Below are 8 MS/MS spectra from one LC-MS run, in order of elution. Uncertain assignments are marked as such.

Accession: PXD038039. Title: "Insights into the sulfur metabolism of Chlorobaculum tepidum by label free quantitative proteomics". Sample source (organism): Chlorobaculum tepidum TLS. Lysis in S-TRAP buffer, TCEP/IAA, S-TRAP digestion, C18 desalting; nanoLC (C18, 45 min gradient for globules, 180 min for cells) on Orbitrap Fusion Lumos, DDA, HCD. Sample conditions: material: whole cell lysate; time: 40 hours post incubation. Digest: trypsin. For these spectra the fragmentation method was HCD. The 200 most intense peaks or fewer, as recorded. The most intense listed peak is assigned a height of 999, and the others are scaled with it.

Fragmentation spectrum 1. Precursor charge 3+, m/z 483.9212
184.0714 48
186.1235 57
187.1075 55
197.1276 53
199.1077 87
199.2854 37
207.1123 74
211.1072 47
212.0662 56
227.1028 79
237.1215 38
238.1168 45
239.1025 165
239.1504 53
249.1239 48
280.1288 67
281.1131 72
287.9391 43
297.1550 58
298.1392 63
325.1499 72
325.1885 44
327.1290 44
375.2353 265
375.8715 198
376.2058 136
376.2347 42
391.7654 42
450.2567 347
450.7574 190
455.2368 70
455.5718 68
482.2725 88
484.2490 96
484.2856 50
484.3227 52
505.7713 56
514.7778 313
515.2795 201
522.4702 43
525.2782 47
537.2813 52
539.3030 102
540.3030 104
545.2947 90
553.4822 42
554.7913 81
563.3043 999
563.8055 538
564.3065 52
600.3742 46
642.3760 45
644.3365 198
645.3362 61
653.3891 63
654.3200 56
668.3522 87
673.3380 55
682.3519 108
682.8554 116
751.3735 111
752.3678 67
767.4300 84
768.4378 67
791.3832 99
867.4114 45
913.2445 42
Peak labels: 184.0714 is a2, 199.1077 is int. PE-CO, 211.1072 is int. D[-18.0106]I, 212.0662 is b2, 227.1028 is int. PE, 237.1215 is y4-NH3(2+), 297.1550 is a3, 325.1499 is b3, 375.2353 is y3, 375.8715 is y10(3+), 376.2058 is y10(3+)+i, 376.2347 is y3+i, 450.2567 is y8(2+), 450.7574 is y8(2+)+i, 482.2725 is int. PEVR, 505.7713 is y9-H2O(2+), 514.7778 is y9(2+), 515.2795 is y9(2+)+i, 554.7913 is y10-NH3(2+), 563.3043 is y10(2+), 563.8055 is y10(2+)+i, 564.3065 is y10(2+)+2i, 644.3365 is y6, 645.3362 is y6+i, 668.3522 is y12(2+)
Hits:
* ND[-18.0106]IPEVRPGDTVR (0.90)
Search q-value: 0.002
Protein's organism: Chlorobaculum tepidum
Residues the ladder does not order: V6-R7, P8-D10, T11-R13

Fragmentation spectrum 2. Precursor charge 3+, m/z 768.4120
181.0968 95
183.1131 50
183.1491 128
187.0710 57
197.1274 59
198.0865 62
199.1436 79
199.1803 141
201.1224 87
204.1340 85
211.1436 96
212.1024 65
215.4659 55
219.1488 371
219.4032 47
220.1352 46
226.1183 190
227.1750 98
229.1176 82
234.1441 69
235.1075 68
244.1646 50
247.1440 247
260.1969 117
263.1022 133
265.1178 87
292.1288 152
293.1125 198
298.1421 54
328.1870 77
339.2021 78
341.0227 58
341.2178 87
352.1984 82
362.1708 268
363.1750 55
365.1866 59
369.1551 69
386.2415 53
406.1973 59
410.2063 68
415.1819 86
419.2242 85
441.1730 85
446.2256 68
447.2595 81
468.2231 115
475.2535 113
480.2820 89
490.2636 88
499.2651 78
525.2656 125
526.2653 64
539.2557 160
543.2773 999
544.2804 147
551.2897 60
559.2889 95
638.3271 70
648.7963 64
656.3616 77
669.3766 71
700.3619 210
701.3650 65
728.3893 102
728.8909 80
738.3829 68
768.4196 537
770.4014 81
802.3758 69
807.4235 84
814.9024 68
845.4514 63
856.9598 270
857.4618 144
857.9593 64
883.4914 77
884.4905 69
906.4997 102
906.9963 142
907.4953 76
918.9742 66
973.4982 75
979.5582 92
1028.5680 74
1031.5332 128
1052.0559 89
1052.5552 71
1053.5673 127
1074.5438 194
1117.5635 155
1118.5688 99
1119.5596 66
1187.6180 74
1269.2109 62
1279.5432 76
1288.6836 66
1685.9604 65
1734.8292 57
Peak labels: 204.1340 is y2, 235.1075 is a2, 263.1022 is b2, 362.1708 is b3, 363.1750 is b3+i, 419.2242 is y4, 447.2595 is a4, 475.2535 is b4, 490.2636 is y5, 559.2889 is y11(2+), 638.3271 is y13(2+), 1053.5673 is y11-CH4SO, 1117.5635 is y11, 1118.5688 is y11+i
Hits:
* FDVIIIGGGPGGTPAAM[+15.9949]QLASQGK as its M+2 isotope (0.80)
* other (0.20)

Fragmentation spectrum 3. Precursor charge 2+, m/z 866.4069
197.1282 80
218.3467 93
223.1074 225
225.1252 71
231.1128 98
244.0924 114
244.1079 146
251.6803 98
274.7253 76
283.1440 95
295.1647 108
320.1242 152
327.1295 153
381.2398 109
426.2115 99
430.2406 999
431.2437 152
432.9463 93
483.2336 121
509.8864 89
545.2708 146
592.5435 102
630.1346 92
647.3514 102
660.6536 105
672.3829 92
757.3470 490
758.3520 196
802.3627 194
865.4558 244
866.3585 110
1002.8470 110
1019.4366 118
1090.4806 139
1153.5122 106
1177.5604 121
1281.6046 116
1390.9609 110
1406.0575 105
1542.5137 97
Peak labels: 244.1079 is b2, 430.2406 is y4, 431.2437 is y4+i, 545.2708 is y5, 757.3470 is y7, 758.3520 is y7+i, 1019.4366 is y9, 1090.4806 is y10
Hits:
* GWN[+0.9840]GLLAFDPDDPASR (0.65)
* GWNGLLAFDPDDPASR as its M+1 isotope (0.25)
Protein's organism: Chlorobaculum tepidum

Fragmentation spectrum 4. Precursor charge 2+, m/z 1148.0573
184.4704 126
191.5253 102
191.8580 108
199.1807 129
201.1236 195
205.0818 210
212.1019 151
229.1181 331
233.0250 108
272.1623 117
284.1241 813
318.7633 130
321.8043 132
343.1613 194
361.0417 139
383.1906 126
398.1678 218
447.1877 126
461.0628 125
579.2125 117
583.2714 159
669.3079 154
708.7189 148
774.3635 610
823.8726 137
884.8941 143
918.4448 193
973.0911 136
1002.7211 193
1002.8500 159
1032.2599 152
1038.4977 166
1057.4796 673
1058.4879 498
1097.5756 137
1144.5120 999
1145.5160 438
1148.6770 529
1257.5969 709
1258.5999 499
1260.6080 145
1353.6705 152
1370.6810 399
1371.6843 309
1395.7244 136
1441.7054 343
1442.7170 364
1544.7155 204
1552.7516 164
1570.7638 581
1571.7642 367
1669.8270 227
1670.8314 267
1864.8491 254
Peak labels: 201.1236 is a2, 205.0818 is y2, 212.1019 is int. NP, 229.1181 is b2, 272.1623 is int. SAL, 284.1241 is int. PAD, 343.1613 is b3, 383.1906 is int. PADV, 398.1678 is int. DNPA, 583.2714 is int. PADVEA, 1057.4796 is y10, 1058.4879 is y10+i, 1144.5120 is y11, 1145.5160 is y11+i, 1257.5969 is y12, 1258.5999 is y12+i, 1370.6810 is y13, 1371.6843 is y13+i, 1441.7054 is y14, 1442.7170 is y14+i, 1552.7516 is y15-H2O, 1570.7638 is y15, 1571.7642 is y15+i, 1669.8270 is y16, 1670.8314 is y16+i, 1864.8491 is b18
Hits:
* LDNPADVEALLSPADYSALIGE and a sodium ion in place of a proton (+21.982 Da), position not fixed by the fragments (0.90)
Protein's organism: Chlorobaculum tepidum

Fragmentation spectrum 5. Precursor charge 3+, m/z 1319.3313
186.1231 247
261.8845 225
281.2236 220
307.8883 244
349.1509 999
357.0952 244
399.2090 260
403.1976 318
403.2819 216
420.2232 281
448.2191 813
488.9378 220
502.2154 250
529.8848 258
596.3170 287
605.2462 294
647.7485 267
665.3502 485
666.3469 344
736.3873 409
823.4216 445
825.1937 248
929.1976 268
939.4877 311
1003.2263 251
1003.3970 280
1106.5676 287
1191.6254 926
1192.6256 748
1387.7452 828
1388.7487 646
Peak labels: 349.1509 is b3, 420.2232 is a4, 448.2191 is b4, 596.3170 is y11(2+), 665.3502 is y5, 736.3873 is y6, 823.4216 is y7, 939.4877 is y17(2+), 1191.6254 is y11, 1192.6256 is y11+i, 1387.7452 is y13, 1388.7487 is y13+i
Hits:
* SFNVVIADGMVMAQSIASGAQPFVM[+15.9949]PVPTAVSAPQQHR as its M+1 isotope (0.55)
* other (0.45)

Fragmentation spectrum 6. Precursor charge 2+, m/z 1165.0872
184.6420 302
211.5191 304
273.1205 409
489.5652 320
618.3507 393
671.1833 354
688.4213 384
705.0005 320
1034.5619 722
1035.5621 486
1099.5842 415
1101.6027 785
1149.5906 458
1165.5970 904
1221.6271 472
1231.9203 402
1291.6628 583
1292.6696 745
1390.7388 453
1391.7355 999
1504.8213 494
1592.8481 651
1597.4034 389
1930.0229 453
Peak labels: 273.1205 is b3, 1034.5619 is y9, 1035.5621 is y9+i, 1149.5906 is y10, 1291.6628 is y12, 1292.6696 is y12+i, 1390.7388 is y13, 1391.7355 is y13+i
Hits:
* TNGFGNFSIVAADAFETLGQLR as its M+1 isotope (0.60)
* other (0.40)

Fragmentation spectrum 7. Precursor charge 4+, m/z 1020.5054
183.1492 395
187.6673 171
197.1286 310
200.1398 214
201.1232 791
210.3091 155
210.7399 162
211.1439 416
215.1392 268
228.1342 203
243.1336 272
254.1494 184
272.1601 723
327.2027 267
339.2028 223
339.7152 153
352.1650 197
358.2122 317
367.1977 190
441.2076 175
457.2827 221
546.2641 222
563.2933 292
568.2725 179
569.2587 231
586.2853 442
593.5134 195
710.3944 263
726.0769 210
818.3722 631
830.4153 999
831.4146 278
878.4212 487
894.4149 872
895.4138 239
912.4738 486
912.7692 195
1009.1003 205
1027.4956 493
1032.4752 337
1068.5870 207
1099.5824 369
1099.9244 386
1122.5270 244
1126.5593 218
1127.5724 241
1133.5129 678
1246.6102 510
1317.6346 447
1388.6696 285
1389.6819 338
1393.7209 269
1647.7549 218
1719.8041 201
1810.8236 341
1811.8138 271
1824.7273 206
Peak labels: 200.1398 is a2, 228.1342 is b2, 327.2027 is b3, 546.2641 is y5-NH3, 563.2933 is y5, 830.4153 is y8-CH4SO, 831.4146 is y8-CH4SO+i, 894.4149 is y8, 895.4138 is y8+i, 912.4738 is b8, 1122.5270 is y10
Hits:
* NLVQENTLTVNDLVFPLFVMPGTN[+0.9840]AVEEVPSM[+15.9949]PGSFR (0.25)
* NLVQENTLTVN[+0.9840]DLVFPLFVMPGTNAVEEVPSM[+15.9949]PGSFR (0.25)
* NLVQEN[+0.9840]TLTVNDLVFPLFVMPGTNAVEEVPSM[+15.9949]PGSFR (0.05)
* other (0.45)

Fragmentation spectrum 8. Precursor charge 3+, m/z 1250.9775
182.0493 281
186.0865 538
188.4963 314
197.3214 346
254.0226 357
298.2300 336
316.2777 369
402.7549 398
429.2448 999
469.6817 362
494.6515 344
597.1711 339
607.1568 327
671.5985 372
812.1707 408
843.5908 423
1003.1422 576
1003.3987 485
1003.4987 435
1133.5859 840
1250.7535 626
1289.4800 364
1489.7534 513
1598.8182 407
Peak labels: 186.0865 is b2, 429.2448 is y4, 1133.5859 is y10, 1489.7534 is y14
Hits:
* ANLISQLTSSVLWSQSVQAM[+15.9949]VDAGITEFVEVGPQK as its M+2 isotope (0.45)
* ANLISQLTSSVLW[+15.9949]SQSVQAMVDAGITEFVEVGPQK as its M+2 isotope (0.10)
* other (0.45)